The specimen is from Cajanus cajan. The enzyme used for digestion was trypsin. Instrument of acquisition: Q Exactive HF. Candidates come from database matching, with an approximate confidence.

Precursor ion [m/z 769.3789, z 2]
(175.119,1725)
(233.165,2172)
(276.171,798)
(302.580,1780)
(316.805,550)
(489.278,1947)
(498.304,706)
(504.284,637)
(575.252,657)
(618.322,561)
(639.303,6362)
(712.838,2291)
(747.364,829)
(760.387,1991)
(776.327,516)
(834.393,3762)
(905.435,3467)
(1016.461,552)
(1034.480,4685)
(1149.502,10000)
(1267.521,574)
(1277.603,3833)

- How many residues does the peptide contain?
  Peptide length = 13 residues.

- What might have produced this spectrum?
  IFKDEASEEKGER
Chance of being right: 0.99

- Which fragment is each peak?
  1149.502 -> y10, 639.303 -> y11++, 1034.480 -> y9, 1277.603 -> y11, 834.393 -> y7, 905.435 -> y8, 712.838 -> y12++, 233.165 -> a2, 489.278 -> y4, 175.119 -> y1, 747.364 -> y6, 276.171 -> internal FK, 575.252 -> y10++, 504.284 -> b4, 618.322 -> y5, 1016.461 -> y9-H2O

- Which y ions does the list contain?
  y1, y4, y5, y6, y7, y8, y9, y10, y11 and y12.

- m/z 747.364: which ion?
  It is y6 at m/z 747.364: the last 6 residues (EEKGER), charge 1+.